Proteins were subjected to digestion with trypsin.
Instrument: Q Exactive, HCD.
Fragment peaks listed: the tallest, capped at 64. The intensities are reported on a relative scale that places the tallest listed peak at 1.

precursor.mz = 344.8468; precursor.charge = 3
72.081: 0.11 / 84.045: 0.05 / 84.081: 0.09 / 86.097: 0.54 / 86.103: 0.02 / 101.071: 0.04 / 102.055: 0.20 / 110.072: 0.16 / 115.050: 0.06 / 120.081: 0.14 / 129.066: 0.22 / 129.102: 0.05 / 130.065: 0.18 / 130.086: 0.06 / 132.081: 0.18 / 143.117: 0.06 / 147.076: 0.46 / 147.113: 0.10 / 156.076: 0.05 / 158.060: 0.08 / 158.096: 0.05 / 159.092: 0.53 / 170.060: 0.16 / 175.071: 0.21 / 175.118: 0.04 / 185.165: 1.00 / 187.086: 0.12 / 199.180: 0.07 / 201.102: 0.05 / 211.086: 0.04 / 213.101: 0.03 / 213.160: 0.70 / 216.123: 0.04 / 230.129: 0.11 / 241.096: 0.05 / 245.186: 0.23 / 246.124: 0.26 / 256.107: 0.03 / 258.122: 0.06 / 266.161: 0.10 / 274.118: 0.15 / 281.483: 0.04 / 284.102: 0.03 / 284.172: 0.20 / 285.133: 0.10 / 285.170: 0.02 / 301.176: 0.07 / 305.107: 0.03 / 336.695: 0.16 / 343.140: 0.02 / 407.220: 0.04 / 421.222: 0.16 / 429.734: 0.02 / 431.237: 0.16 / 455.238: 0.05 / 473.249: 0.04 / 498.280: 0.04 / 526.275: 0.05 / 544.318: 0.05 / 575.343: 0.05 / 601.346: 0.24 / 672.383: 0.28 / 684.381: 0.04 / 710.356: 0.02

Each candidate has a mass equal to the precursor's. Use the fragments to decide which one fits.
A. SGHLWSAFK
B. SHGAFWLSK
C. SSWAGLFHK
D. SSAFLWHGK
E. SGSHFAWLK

Best fit: C
b and y ions matched to peaks: 2 for A, 2 for B, 12 for C, 4 for D and 2 for E.

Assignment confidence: confident, 99%
Ions assigned: {"86.097": "immonium L/I", "159.092": "immonium W", "147.076": "a(2)", "672.383": "y(6)", "246.124": "SW-CO internal", "601.346": "y(5)", "129.066": "AG internal", "175.071": "b(2)", "284.172": "y(2)", "421.222": "y(7)-NH3^2", "110.072": "immonium H", "336.695": "y(6)^2", "431.237": "y(3)", "274.118": "SW internal", "120.081": "immonium F", "230.129": "WA-CO internal", "285.133": "FH internal", "266.161": "y(2)-H2O", "147.113": "y(1)", "84.081": "immonium K-NH3", "301.176": "y(5)^2", "258.122": "WA internal", "130.086": "y(1)-NH3", "544.318": "y(4)", "129.102": "y(1)-H2O", "455.238": "GLFH internal", "101.071": "AG-CO internal", "473.249": "y(8)^2", "216.123": "y(3)^2", "256.107": "SW-H2O internal", "429.734": "y(7)^2", "343.140": "b(3)-H2O"}